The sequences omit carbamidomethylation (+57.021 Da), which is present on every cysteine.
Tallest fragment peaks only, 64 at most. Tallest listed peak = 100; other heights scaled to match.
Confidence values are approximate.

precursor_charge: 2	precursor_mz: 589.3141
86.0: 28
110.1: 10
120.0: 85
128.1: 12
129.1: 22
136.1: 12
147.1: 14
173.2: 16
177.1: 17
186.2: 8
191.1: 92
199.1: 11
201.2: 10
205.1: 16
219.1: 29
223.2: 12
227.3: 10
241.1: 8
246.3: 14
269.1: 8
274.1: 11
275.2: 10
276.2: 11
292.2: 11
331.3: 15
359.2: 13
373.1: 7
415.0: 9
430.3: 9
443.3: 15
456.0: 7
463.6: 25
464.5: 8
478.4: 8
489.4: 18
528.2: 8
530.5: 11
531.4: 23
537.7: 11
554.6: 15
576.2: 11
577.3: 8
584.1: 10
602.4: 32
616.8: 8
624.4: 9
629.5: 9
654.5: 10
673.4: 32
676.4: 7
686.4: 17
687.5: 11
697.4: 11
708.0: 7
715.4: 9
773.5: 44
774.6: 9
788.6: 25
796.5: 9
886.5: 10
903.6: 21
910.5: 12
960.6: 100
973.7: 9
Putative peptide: GFSLSGVSPAAGK (0.99)
Mods: none | Calculated monoisotopic mass: 1176.6139 Da | Explained intensity: 33% | Backbone bonds with an ion: 9 of 12 | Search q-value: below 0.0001 | Protein match: Ubiquitin-conjugating enzyme subfamily protein (TGME49_251640, S8G125) | Protein's organism: Toxoplasma gondii | Observed mass: 1176.614 Da
Fragment assignments: Imm-F = 120.0 | y9 = 773.5 | Imm-L/I = 86.0 | b6-H2O = 531.4 | b10 = 903.6 | a2 = 177.1 | y8 = 686.4 | b2 = 205.1 | y5 = 443.3 | y1 = 147.1 | y6 = 530.5 | b3 = 292.2 | b3-H2O = 274.1 | y3 = 275.2 | y10 = 886.5 | y7 = 629.5 | y9 M+1 = 774.6 | y11 = 973.7 | y2-H2O = 186.2

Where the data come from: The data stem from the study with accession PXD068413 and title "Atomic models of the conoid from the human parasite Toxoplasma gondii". The biological source of the sample is Toxoplasma gondii. Protein cleavage by trypsin. Data acquired on Orbitrap Eclipse. Low-resolution MS/MS; allow 0.5 m/z on fragment masses.